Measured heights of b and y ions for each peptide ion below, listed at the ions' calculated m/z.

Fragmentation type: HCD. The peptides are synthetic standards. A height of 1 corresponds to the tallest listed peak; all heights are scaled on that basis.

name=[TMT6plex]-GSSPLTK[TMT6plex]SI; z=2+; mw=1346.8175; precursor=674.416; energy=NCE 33
mass/charge | intensity | ion
---: | ---: | ---:
287.192 | 0.28 | b1
374.224 | 0.39 | b2
444.292 | 0.04 | y6++
461.256 | 0.72 | b3
565.353 | 0.90 | b7++
576.392 | 0.24 | y3
608.869 | 1.00 | b8++
671.393 | 0.27 | b5
677.440 | 0.30 | y4
772.440 | 0.16 | b6
790.524 | 0.05 | y5
887.576 | 0.50 | y6
974.608 | 0.16 | y7
1061.640 | 0.12 | y8

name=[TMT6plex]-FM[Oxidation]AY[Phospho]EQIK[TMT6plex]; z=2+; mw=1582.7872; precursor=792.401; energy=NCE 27
mass/charge | intensity | ion
---: | ---: | ---:
376.276 | 1.00 | y1
377.239 | 0.64 | b1
489.360 | 0.27 | y2
524.274 | 0.18 | b2
595.311 | 0.09 | b3
617.418 | 0.22 | y3
746.461 | 0.14 | y4
967.383 | 0.13 | b5
989.491 | 0.13 | y5
1060.528 | 0.30 | y6
1095.442 | 0.11 | b6
1207.563 | 0.15 | y7
1208.526 | 0.30 | b7

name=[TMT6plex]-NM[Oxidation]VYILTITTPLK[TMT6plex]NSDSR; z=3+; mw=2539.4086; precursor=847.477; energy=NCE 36
mass/charge | intensity | ion
---: | ---: | ---:
175.119 | 0.33 | y1
262.151 | 1.00 | y2
344.213 | 0.17 | b1
464.210 | 0.08 | y4
491.249 | 0.12 | b2
573.327 | 0.46 | y8++
578.253 | 0.08 | y5
590.317 | 0.21 | b3
623.851 | 0.12 | y9++
674.375 | 0.17 | y10++
730.917 | 0.08 | y11++
753.380 | 0.38 | b4
781.441 | 0.21 | y12++
837.983 | 0.17 | y13++
866.464 | 0.42 | b5
894.525 | 0.08 | y14++
935.511 | 0.08 | y6
976.057 | 0.08 | y15++
979.548 | 0.21 | b6
1048.595 | 0.04 | y7
1080.596 | 0.17 | b7
1082.626 | 0.08 | b15++
1099.109 | 0.08 | y17++
1140.140 | 0.12 | b16++
1145.648 | 0.71 | y8
1183.656 | 0.08 | b17++
1193.680 | 0.42 | b8
1246.695 | 0.21 | y9
1347.743 | 0.42 | y10
1460.827 | 0.08 | y11
1561.875 | 0.12 | y12
1674.959 | 0.08 | y13

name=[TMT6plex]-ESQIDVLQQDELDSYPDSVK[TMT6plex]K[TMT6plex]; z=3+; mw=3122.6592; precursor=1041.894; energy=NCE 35
mass/charge | intensity | ion
---: | ---: | ---:
359.213 | 0.15 | b1
367.270 | 0.03 | y2++
376.276 | 0.21 | y1
416.805 | 0.02 | y3++
446.245 | 0.08 | b2
460.321 | 0.50 | y4++
566.361 | 0.38 | y6++
574.303 | 0.29 | b3
647.892 | 0.09 | y7++
687.387 | 0.17 | b4
691.408 | 0.19 | y8++
733.534 | 0.15 | y2
748.922 | 0.03 | y9++
802.414 | 1.00 | b5
805.464 | 0.03 | y10++
832.602 | 0.04 | y3
869.985 | 0.03 | y11++
901.483 | 0.71 | b6
919.634 | 0.24 | y4
1014.567 | 0.50 | b7
1034.661 | 0.06 | y5
1131.714 | 0.68 | y6
1142.625 | 0.21 | b8
1270.684 | 0.04 | b9
1294.777 | 0.07 | y7
1381.809 | 0.10 | y8
1385.711 | 0.08 | b10
1496.836 | 0.12 | y9
1514.754 | 0.04 | b11
1609.920 | 0.04 | y10
1742.865 | 0.06 | b13

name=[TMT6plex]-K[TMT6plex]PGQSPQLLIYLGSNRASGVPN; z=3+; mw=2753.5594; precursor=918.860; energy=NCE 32
mass/charge | intensity | ion
---: | ---: | ---:
133.061 | 0.03 | y1
230.114 | 1.00 | y2
294.218 | 0.04 | b1++
329.182 | 0.02 | y3
435.284 | 0.06 | b4++
478.800 | 0.15 | b5++
527.326 | 0.01 | b6++
587.428 | 0.23 | b1
591.356 | 0.60 | b7++
647.898 | 0.87 | b8++
700.374 | 0.01 | y7
704.440 | 0.96 | b9++
760.982 | 0.47 | b10++
814.417 | 0.02 | y8
842.514 | 0.32 | b11++
869.561 | 0.03 | b4
899.056 | 0.05 | b12++
901.449 | 0.04 | y9
927.566 | 0.02 | b13++
956.593 | 0.05 | b5
958.470 | 0.18 | y10
1071.554 | 0.08 | y11
1181.704 | 0.01 | b7
1185.189 | 0.01 | b18++
1213.700 | 0.03 | b19++
1234.617 | 0.09 | y12
1263.234 | 0.11 | b20++
1347.702 | 0.03 | y13

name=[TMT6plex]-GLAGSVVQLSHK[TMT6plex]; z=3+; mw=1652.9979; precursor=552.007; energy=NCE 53
mass/charge | intensity | ion
---: | ---: | ---:
257.171 | 0.21 | y2++
287.192 | 0.38 | b1
300.687 | 0.04 | y3++
376.276 | 0.83 | y1
400.276 | 0.54 | b2
471.313 | 0.42 | b3
513.335 | 0.20 | y2
528.334 | 0.68 | b4
600.367 | 0.14 | y3
615.366 | 1.00 | b5
713.451 | 0.05 | y4
714.435 | 0.24 | b6
813.503 | 0.05 | b7
941.562 | 0.01 | b8

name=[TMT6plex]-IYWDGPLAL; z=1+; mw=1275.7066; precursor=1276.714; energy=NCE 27
mass/charge | intensity | ion
---: | ---: | ---:
343.254 | 0.13 | b1
413.276 | 0.02 | y4
470.297 | 0.02 | y5
506.318 | 0.20 | b2
585.324 | 0.01 | y6
692.397 | 0.19 | b3
771.404 | 0.03 | y7
807.424 | 1.00 | b4
864.445 | 0.19 | b5
934.467 | 0.05 | y8
961.498 | 0.03 | b6
1074.582 | 0.18 | b7
1145.619 | 0.35 | b8

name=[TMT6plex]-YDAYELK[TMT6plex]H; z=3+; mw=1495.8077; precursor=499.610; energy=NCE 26
mass/charge | intensity | ion
---: | ---: | ---:
156.077 | 0.30 | y1
257.171 | 0.06 | y2++
313.713 | 0.08 | y3++
378.234 | 0.02 | y4++
459.766 | 0.01 | y5++
495.285 | 0.11 | y6++
508.260 | 0.10 | b2
513.335 | 0.17 | y2
579.298 | 0.16 | b3
626.419 | 0.07 | y3
671.376 | 1.00 | b7++
742.361 | 0.13 | b4
755.461 | 0.04 | y4
871.404 | 0.22 | b5
984.488 | 0.04 | b6

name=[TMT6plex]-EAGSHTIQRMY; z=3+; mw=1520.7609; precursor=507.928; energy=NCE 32
mass/charge | intensity | ion
---: | ---: | ---:
182.081 | 0.19 | y1
355.686 | 0.05 | y5++
356.185 | 0.30 | b5++
359.213 | 0.11 | b1
406.709 | 0.28 | b6++
430.250 | 0.23 | b2
463.251 | 0.05 | b7++
469.223 | 0.05 | y3
474.740 | 0.06 | y7++
487.271 | 0.25 | b3
574.303 | 0.85 | b4
597.281 | 0.45 | y4
710.365 | 0.61 | y5
711.362 | 0.29 | b5
811.413 | 1.00 | y6
812.410 | 0.34 | b6

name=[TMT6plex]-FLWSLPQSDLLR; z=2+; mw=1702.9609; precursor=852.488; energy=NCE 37
mass/charge | intensity | ion
---: | ---: | ---:
175.119 | 0.59 | y1
288.203 | 0.06 | y2
377.239 | 1.00 | b1
401.287 | 0.76 | y3
490.323 | 0.78 | b2
516.314 | 0.05 | y4
603.346 | 0.06 | y5
676.402 | 0.40 | b3
731.405 | 0.03 | y6
763.434 | 0.67 | b4
828.457 | 0.69 | y7
876.518 | 0.63 | b5
941.541 | 0.20 | y8
1028.573 | 0.51 | y9
1101.629 | 0.05 | b7
1188.661 | 0.02 | b8
1214.653 | 0.67 | y10
1303.688 | 0.21 | b9
1327.737 | 0.49 | y11
1416.772 | 0.05 | b10
1529.857 | 0.10 | b11

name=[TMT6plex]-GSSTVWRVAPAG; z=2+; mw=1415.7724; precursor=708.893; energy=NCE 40
mass/charge | intensity | ion
---: | ---: | ---:
147.076 | 0.04 | y2
244.129 | 0.69 | y3
287.192 | 0.13 | b1
315.166 | 0.14 | y4
374.224 | 0.11 | b2
461.256 | 0.12 | b3
502.280 | 0.60 | b7++
551.814 | 0.12 | b8++
562.303 | 0.47 | b4
570.336 | 0.09 | y6
587.333 | 0.12 | b9++
635.859 | 0.05 | b10++
661.372 | 1.00 | b5
671.377 | 0.03 | b11++
756.415 | 0.09 | y7
847.451 | 0.21 | b6
855.484 | 0.06 | y8
956.531 | 0.08 | y9
1003.552 | 0.02 | b7
1043.563 | 0.08 | y10
1130.595 | 0.08 | y11

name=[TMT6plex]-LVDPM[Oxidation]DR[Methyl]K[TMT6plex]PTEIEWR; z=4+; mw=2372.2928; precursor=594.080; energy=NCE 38
mass/charge | intensity | ion
---: | ---: | ---:
175.119 | 0.10 | y1
343.254 | 0.09 | b1
361.198 | 0.35 | y2
442.323 | 0.07 | b2
465.738 | 0.01 | y7++
486.619 | 0.12 | y9+++
490.241 | 0.01 | y3
524.961 | 0.03 | y10+++
557.350 | 1.00 | b3
590.999 | 0.04 | b11+++
603.325 | 0.04 | y4
606.324 | 0.31 | y12+++
628.694 | 0.01 | b12+++
644.367 | 0.08 | y8++
654.402 | 0.01 | b4
671.708 | 0.06 | b13+++
732.367 | 0.02 | y5
733.734 | 0.01 | b14+++
833.415 | 0.01 | y6
930.468 | 0.08 | y7

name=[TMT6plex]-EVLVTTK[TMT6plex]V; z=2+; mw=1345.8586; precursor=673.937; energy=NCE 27
mass/charge | intensity | ion
---: | ---: | ---:
359.213 | 0.70 | b1
458.281 | 0.61 | b2
475.344 | 0.17 | y2
571.365 | 0.55 | b3
576.392 | 0.22 | y3
615.397 | 1.00 | b7++
670.434 | 0.36 | b4
677.440 | 0.46 | y4
771.481 | 0.11 | b5
776.508 | 0.33 | y5
872.529 | 0.04 | b6
889.592 | 0.27 | y6
988.660 | 0.18 | y7